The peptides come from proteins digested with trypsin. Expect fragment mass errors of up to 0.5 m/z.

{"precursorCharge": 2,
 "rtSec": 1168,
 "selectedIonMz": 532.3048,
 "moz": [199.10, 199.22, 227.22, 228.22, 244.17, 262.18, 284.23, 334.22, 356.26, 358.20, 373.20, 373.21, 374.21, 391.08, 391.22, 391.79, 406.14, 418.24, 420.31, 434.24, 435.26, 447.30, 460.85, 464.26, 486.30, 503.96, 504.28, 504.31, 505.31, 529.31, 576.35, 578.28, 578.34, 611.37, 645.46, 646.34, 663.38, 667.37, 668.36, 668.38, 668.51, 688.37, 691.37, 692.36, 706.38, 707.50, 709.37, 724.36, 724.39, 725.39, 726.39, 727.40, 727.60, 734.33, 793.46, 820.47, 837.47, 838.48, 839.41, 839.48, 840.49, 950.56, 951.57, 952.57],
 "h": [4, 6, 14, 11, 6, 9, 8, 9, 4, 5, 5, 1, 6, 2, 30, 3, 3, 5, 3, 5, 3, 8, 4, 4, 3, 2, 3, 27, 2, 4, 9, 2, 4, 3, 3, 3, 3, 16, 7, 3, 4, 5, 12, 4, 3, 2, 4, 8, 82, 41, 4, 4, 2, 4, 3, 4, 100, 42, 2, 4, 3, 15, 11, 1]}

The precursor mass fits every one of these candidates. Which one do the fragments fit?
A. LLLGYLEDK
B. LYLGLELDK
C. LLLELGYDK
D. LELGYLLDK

LLLGYLEDK, labeled A. How many b and y ions match? 9 for A, 4 for B, 5 for C and 5 for D.

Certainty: very high
Assigned peaks:
a2+ 199.22
b2+ 227.22
y2+ 262.18
y5++ 334.22
y3-H2O+ 373.20
y3-NH3+ 374.21
y3+ 391.22
y4-H2O+ 486.30
y4+ 504.31
y4+ isotope 505.31
a6+ 645.46
y5+ 667.37
y5+ isotope 668.36
y6-H2O+ 706.38
y6+ 724.39
y6+ isotope 725.39
y7-NH3+ 820.47
y7+ 837.47
y7+ isotope 838.48
y8+ 950.56
y8+ isotope 951.57